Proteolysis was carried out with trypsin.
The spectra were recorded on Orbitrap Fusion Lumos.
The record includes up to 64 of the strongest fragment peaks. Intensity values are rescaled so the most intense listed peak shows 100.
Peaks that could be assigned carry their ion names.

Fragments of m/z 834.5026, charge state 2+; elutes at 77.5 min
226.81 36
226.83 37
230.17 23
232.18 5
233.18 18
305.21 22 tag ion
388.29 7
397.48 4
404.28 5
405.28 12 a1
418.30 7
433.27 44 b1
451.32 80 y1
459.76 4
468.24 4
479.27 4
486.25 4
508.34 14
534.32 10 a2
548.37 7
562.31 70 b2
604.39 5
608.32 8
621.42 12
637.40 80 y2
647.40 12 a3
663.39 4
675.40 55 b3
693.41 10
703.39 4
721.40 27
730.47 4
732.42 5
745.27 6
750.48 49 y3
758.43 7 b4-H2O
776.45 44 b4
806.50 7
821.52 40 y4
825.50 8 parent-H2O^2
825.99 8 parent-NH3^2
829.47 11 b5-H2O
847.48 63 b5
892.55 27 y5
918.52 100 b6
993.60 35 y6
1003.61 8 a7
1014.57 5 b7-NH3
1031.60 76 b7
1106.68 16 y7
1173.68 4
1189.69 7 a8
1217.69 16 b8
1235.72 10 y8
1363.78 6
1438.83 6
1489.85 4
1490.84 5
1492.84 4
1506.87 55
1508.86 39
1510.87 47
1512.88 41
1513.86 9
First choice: [TMTpro]-QEITAALWK[TMTpro] (secure)
Elemental formula: C65[13C]14H128N14[15N]4O20
Calculated monoisotopic mass: 1666.9903 Da
Precursor mass error: +0.2 ppm
Bond coverage: 8 of 8
Neutral mass: 1666.991 Da